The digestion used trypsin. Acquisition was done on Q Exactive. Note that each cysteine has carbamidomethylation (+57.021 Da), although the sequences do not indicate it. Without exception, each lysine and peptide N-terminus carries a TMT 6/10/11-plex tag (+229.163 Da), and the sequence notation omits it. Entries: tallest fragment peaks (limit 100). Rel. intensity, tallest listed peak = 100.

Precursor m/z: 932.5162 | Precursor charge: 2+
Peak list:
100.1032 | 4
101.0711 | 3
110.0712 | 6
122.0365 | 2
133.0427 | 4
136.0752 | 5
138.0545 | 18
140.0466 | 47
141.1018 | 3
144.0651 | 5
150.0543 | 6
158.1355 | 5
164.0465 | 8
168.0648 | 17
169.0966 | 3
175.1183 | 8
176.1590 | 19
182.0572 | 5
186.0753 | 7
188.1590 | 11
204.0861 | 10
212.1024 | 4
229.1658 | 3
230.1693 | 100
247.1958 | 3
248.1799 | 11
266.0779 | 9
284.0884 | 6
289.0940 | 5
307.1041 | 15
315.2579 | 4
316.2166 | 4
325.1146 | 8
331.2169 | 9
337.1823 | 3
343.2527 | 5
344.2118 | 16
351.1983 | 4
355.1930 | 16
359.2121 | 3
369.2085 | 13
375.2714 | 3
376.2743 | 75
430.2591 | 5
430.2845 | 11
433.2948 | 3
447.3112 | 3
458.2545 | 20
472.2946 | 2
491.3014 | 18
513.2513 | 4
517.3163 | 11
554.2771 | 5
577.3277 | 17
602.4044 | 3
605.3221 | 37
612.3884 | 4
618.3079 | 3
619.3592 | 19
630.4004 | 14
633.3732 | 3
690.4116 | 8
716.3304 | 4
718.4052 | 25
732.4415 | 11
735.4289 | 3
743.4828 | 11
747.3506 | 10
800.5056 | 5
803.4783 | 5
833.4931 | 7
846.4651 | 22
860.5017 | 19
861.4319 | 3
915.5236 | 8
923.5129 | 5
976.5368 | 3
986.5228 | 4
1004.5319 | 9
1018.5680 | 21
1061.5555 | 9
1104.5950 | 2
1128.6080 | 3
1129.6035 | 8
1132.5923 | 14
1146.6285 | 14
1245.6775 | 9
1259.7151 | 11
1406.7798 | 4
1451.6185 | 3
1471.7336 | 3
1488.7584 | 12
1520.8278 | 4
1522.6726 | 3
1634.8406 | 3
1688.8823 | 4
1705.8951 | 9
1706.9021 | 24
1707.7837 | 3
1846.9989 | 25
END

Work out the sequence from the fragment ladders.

Precursor record: m/z 932.5162 | charge 2+ | neutral mass 1863.018 Da.

Reading from the C-terminal end, the y series starts at water plus a proton (19.018):
y1 376.2743: +357.2565 = K(+229.16)
y2 491.3014: +115.0271 = D
y3 619.3592: +128.0578 = Q
y4 732.4415: +113.0823 = L/I
y5 803.4783: +71.0368 = A
y6 860.5017: +57.0234 = G
y8 1018.5680: +158.0663 = possibly A + S, or G + T
y9 1146.6285: +128.0605 = Q
y10 1259.7151: +113.0866 = L/I
y11 1406.7798: +147.0647 = F
y12 1520.8278: +114.0480 = N
Last y -> MH+ (whole peptide): 343.20 = N with the terminal +229.16

Reading from the N-terminal end, the b series starts at a proton (1.007):
b1 344.2118: +343.2045 = N with the terminal +229.16
b2 458.2545: +114.0427 = N
b3 605.3221: +147.0676 = F
b4 718.4052: +113.0831 = L/I
b5 846.4651: +128.0599 = Q
b7 1004.5319: +158.0668 = possibly A + S, or G + T
b8 1061.5555: +57.0236 = G
b9 1132.5923: +71.0368 = A
b10 1245.6775: +113.0852 = L/I
b12 1488.7584: +243.0809 = possibly D + Q, or E + N, or G + W
From the last b ion to the whole peptide (MH+ - H2O): 357.26 = K(+229.16)

Together the steps give NNFLQ<gap 158.0668>GALQDK, with each open stretch written as its mass. Leu and Ile weigh the same, so both are written L.

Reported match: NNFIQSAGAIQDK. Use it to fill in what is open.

SA accounts for the 158.0668 gap (calc. 158.069).
Total: 1863.026 Da calculated, 1863.018 Da from the precursor.

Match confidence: 0.99
Identified fragments:
Imm-Q	101.0711
intact tag	230.1693
a1	316.2166
b1	344.2118
y1	376.2743
a2	430.2591
b2	458.2545
y2	491.3014
a3	577.3277
b3	605.3221
y3	619.3592
a4	690.4116
b4	718.4052
y4	732.4415
y5	803.4783
b5	846.4651
y6	860.5017
parent-H2O^2	923.5129
a7	976.5368
b7-H2O	986.5228
b7	1004.5319
y8	1018.5680
b8	1061.5555
a9	1104.5950
y9-H2O	1128.6080
y9-NH3	1129.6035
b9	1132.5923
y9	1146.6285
b10	1245.6775
y10	1259.7151
y11	1406.7798
b12-NH3	1471.7336
b12	1488.7584
y12	1520.8278